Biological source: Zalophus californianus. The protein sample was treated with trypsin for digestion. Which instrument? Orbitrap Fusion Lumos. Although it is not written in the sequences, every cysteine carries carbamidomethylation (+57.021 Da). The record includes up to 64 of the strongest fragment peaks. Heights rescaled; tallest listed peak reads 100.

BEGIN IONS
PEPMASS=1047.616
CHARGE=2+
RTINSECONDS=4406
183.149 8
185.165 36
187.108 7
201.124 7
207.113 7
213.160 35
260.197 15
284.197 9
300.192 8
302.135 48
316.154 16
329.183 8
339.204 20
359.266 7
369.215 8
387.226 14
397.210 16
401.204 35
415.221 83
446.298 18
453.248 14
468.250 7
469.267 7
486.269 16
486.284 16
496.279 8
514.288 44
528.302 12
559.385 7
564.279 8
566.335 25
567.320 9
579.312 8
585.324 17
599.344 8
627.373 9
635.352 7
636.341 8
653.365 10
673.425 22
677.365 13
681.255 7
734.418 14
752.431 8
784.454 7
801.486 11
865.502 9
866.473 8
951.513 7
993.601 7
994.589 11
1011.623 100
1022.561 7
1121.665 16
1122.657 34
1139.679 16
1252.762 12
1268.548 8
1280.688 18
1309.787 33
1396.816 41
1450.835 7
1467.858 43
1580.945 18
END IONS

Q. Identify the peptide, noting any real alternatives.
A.
  VISDVIASGIQPLQNLSVLK (prob. 0.99)

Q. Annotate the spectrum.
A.
m/z 185.165: a2
m/z 187.108: SV internal
m/z 201.124: IS internal
m/z 213.160: b2
m/z 260.197: y2
m/z 284.197: VIA internal
m/z 300.192: b3
m/z 302.135: SDV internal
m/z 316.154: ISD internal
m/z 329.183: IASG internal
m/z 339.204: IQP internal
m/z 359.266: y3
m/z 387.226: a4
m/z 397.210: b4-18
m/z 415.221: b4
m/z 446.298: y4
m/z 453.248: PLQN internal
m/z 496.279: b5-18
m/z 514.288: b5
m/z 559.385: y5
m/z 566.335: PLQNL internal
m/z 627.373: b6
m/z 653.365: PLQNLS internal
m/z 673.425: y6
m/z 784.454: y7-17
m/z 801.486: y7
m/z 993.601: y9-18
m/z 994.589: y9-17
m/z 1011.623: y9
m/z 1121.665: y10-18
m/z 1122.657: y10-17
m/z 1139.679: y10
m/z 1252.762: y11
m/z 1309.787: y12
m/z 1396.816: y13
m/z 1450.835: y14-17
m/z 1467.858: y14
m/z 1580.945: y15

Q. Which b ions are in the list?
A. b2, b3, b4, b5 and b6.

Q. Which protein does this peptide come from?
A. Maleylacetoacetate isomerase (GSTZ1, A0A6J2B7J0), residues 102 to 121.